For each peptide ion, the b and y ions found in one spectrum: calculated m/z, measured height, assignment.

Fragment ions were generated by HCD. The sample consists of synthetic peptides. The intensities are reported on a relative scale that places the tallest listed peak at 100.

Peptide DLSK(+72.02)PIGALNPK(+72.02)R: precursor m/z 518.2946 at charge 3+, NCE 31
-----
MZ = 175.119, ab = 9, assignment = y1+
MZ = 229.118, ab = 1, assignment = b2+
MZ = 375.235, ab = 1, assignment = y2+
MZ = 470.782, ab = 3, assignment = y8++
MZ = 472.288, ab = 13, assignment = y3+
MZ = 516.266, ab = 1, assignment = b4+
MZ = 519.309, ab = 100, assignment = y9++
MZ = 586.331, ab = 12, assignment = y4+
MZ = 699.415, ab = 12, assignment = y5+
MZ = 770.452, ab = 8, assignment = y6+
MZ = 827.473, ab = 91, assignment = y7+
MZ = 940.557, ab = 13, assignment = y8+
-----

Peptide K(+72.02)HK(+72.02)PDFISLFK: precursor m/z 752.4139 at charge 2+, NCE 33
-----
MZ = 147.113, ab = 26, assignment = y1+
MZ = 294.181, ab = 29, assignment = y2+
MZ = 338.182, ab = 100, assignment = b2+
MZ = 407.265, ab = 10, assignment = y3+
MZ = 449.227, ab = 4, assignment = b6++
MZ = 494.297, ab = 17, assignment = y4+
MZ = 538.298, ab = 67, assignment = b3+
MZ = 549.285, ab = 5, assignment = b8++
MZ = 652.356, ab = 15, assignment = y10++
MZ = 750.378, ab = 7, assignment = b5+
MZ = 754.450, ab = 9, assignment = y6+
MZ = 897.446, ab = 14, assignment = b6+
MZ = 966.529, ab = 53, assignment = y8+
MZ = 1097.563, ab = 10, assignment = b8+
MZ = 1166.646, ab = 34, assignment = y9+
MZ = 1210.647, ab = 6, assignment = b9+
-----

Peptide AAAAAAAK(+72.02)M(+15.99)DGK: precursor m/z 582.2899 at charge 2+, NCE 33
-----
MZ = 143.081, ab = 1, assignment = b2+
MZ = 147.113, ab = 7, assignment = y1+
MZ = 204.134, ab = 1, assignment = y2+
MZ = 285.156, ab = 33, assignment = b4+
MZ = 440.216, ab = 1, assignment = y8++
MZ = 737.350, ab = 20, assignment = y6+
MZ = 879.424, ab = 100, assignment = y8+
MZ = 1017.467, ab = 1, assignment = b11+
-----

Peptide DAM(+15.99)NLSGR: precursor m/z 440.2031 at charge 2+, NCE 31
-----
MZ = 175.119, ab = 31, assignment = y1+
MZ = 187.071, ab = 27, assignment = b2+
MZ = 232.140, ab = 27, assignment = y2+
MZ = 319.172, ab = 86, assignment = y3+
MZ = 334.107, ab = 29, assignment = b3+
MZ = 347.171, ab = 15, assignment = y6++
MZ = 382.690, ab = 5, assignment = y7++
MZ = 432.257, ab = 35, assignment = y4+
MZ = 448.150, ab = 4, assignment = b4+
MZ = 546.299, ab = 100, assignment = y5+
MZ = 561.234, ab = 5, assignment = b5+
MZ = 693.335, ab = 28, assignment = y6+
MZ = 764.372, ab = 1, assignment = y7+
-----

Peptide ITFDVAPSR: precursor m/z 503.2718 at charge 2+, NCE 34
-----
MZ = 175.119, ab = 16, assignment = y1+
MZ = 215.139, ab = 23, assignment = b2+
MZ = 262.151, ab = 1, assignment = y2+
MZ = 359.204, ab = 29, assignment = y3+
MZ = 430.241, ab = 47, assignment = y4+
MZ = 477.234, ab = 4, assignment = b4+
MZ = 529.309, ab = 81, assignment = y5+
MZ = 644.336, ab = 69, assignment = y6+
MZ = 791.405, ab = 100, assignment = y7+
MZ = 892.452, ab = 46, assignment = y8+
-----

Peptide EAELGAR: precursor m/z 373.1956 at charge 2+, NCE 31
-----
MZ = 175.119, ab = 50, assignment = y1+
MZ = 201.087, ab = 8, assignment = b2+
MZ = 208.634, ab = 4, assignment = y4++
MZ = 246.156, ab = 9, assignment = y2+
MZ = 303.178, ab = 100, assignment = y3+
MZ = 330.130, ab = 2, assignment = b3+
MZ = 416.262, ab = 53, assignment = y4+
MZ = 443.214, ab = 1, assignment = b4+
MZ = 500.235, ab = 1, assignment = b5+
MZ = 545.304, ab = 26, assignment = y5+
MZ = 571.272, ab = 1, assignment = b6+
MZ = 616.341, ab = 6, assignment = y6+
-----

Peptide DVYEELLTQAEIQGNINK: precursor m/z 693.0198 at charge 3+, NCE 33
-----
MZ = 147.113, ab = 29, assignment = y1+
MZ = 215.103, ab = 66, assignment = b2+
MZ = 261.156, ab = 66, assignment = y2+
MZ = 374.240, ab = 23, assignment = y3+
MZ = 378.166, ab = 19, assignment = b3+
MZ = 393.727, ab = 11, assignment = y7++
MZ = 488.283, ab = 11, assignment = y4+
MZ = 507.209, ab = 14, assignment = b4+
MZ = 545.304, ab = 100, assignment = y5+
MZ = 636.251, ab = 46, assignment = b5+
MZ = 673.363, ab = 79, assignment = y6+
MZ = 749.335, ab = 36, assignment = b6+
MZ = 786.447, ab = 55, assignment = y7+
MZ = 862.419, ab = 18, assignment = b7+
MZ = 915.489, ab = 66, assignment = y8+
MZ = 963.467, ab = 7, assignment = b8+
MZ = 986.527, ab = 73, assignment = y9+
MZ = 1114.585, ab = 19, assignment = y10+
MZ = 1162.563, ab = 9, assignment = b10+
MZ = 1215.633, ab = 25, assignment = y11+
MZ = 1328.717, ab = 10, assignment = y12+
-----

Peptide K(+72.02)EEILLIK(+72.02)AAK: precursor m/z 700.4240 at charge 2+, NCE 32
-----
MZ = 147.113, ab = 58, assignment = y1+
MZ = 218.150, ab = 31, assignment = y2+
MZ = 289.187, ab = 29, assignment = y3+
MZ = 330.166, ab = 86, assignment = b2+
MZ = 343.192, ab = 12, assignment = b5++
MZ = 399.734, ab = 1, assignment = b6++
MZ = 456.276, ab = 1, assignment = b7++
MZ = 459.209, ab = 100, assignment = b3+
MZ = 489.303, ab = 39, assignment = y4+
MZ = 556.334, ab = 3, assignment = b8++
MZ = 572.293, ab = 35, assignment = b4+
MZ = 591.853, ab = 2, assignment = b9++
MZ = 602.387, ab = 47, assignment = y5+
MZ = 685.377, ab = 15, assignment = b5+
MZ = 715.471, ab = 42, assignment = y6+
MZ = 798.461, ab = 6, assignment = b6+
MZ = 828.555, ab = 72, assignment = y7+
MZ = 911.545, ab = 3, assignment = b7+
MZ = 941.639, ab = 35, assignment = y8+
MZ = 1070.682, ab = 44, assignment = y9+
MZ = 1182.698, ab = 6, assignment = b9+
MZ = 1199.725, ab = 11, assignment = y10+
-----

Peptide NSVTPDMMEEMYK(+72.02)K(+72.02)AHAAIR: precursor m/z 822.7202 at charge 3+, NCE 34
-----
MZ = 175.119, ab = 77, assignment = y1+
MZ = 202.082, ab = 98, assignment = b2+
MZ = 284.172, ab = 3, assignment = y5++
MZ = 288.203, ab = 14, assignment = y2+
MZ = 301.151, ab = 97, assignment = b3+
MZ = 319.690, ab = 5, assignment = y6++
MZ = 359.240, ab = 46, assignment = y3+
MZ = 402.198, ab = 43, assignment = b4+
MZ = 430.277, ab = 54, assignment = y4+
MZ = 519.806, ab = 6, assignment = y8++
MZ = 567.336, ab = 97, assignment = y5+
MZ = 601.338, ab = 17, assignment = y9++
MZ = 638.373, ab = 98, assignment = y6+
MZ = 666.858, ab = 11, assignment = y10++
MZ = 731.380, ab = 9, assignment = y11++
MZ = 745.319, ab = 4, assignment = b7+
MZ = 795.901, ab = 19, assignment = y12++
MZ = 814.836, ab = 26, assignment = b13++
MZ = 838.489, ab = 98, assignment = y7+
MZ = 861.421, ab = 23, assignment = y13++
MZ = 926.941, ab = 28, assignment = y14++
MZ = 984.455, ab = 19, assignment = y15++
MZ = 1032.981, ab = 92, assignment = y16++
MZ = 1038.605, ab = 91, assignment = y8+
MZ = 1083.505, ab = 31, assignment = y17++
MZ = 1201.669, ab = 100, assignment = y9+
MZ = 1332.709, ab = 58, assignment = y10+
MZ = 1461.752, ab = 56, assignment = y11+
MZ = 1590.794, ab = 48, assignment = y12+
MZ = 1721.835, ab = 19, assignment = y13+
MZ = 1852.875, ab = 6, assignment = y14+
MZ = 1967.902, ab = 4, assignment = y15+
-----